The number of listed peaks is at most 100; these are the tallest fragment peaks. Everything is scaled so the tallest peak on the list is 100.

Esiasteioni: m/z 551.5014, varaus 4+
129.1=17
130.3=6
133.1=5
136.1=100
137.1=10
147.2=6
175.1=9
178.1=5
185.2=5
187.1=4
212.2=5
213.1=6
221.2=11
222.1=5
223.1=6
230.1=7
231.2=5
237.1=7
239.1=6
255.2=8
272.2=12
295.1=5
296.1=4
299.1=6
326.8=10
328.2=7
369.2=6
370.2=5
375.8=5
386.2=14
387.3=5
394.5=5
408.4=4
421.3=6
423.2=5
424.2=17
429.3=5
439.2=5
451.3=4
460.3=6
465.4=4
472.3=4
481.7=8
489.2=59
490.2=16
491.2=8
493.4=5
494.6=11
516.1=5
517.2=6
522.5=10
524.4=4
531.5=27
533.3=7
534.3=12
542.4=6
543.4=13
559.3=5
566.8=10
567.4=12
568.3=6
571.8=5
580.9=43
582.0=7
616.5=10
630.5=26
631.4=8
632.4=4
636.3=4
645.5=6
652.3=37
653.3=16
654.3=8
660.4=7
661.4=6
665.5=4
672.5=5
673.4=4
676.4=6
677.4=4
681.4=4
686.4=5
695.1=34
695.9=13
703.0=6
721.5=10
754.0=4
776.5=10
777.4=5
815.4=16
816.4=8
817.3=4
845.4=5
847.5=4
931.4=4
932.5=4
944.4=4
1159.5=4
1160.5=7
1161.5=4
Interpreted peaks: 136.1 imm(Y), 175.1 y1, 212.2 b2-H2O, 213.1 b2-NH3, 230.1 b2, 272.2 y2, 326.8 y5++, 369.2 y3-NH3, 386.2 y3, 387.3 y3 13C, 489.2 y4, 490.2 y4 13C, 522.5 y8++ or b9-H2O++, 531.5 b9++, 580.9 b10++, 630.5 b11++, 636.3 y10++, 652.3 y5, 653.3 y5 13C, 695.1 b12++, 776.5 b13++, 815.4 y6, 816.4 y6 13C, 845.4 b7, 944.4 y7, 1160.5 b10, 1161.5 b10 13C
Peptide matches:
1) TKEEYGHSEVVEYYCNPR - very high
PTMs: none
Chemical formula: C96H139N25O33S
Calculated monoisotopic mass: 2201.9688 Da
Intensity explained: 51%
Bond coverage: 12 of 17
Source protein: Complement factor H (CFH, P08603)
Position in protein: 645-662
Protein's organism: Homo sapiens
Observed mass: 2201.976 Da
Order not fixed by the main ion series: T1-K2, E3-H7

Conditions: Species of origin: Homo sapiens. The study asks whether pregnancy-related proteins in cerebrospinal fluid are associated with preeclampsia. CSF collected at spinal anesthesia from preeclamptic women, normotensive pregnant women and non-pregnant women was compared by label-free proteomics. Sample conditions: material: cerebrospinal fluid. Proteolytic enzyme: trypsin. The peptide ions were fragmented by HCD; the mass spectrometer was Orbitrap Fusion Lumos. Expect fragment mass errors of up to 0.5 m/z.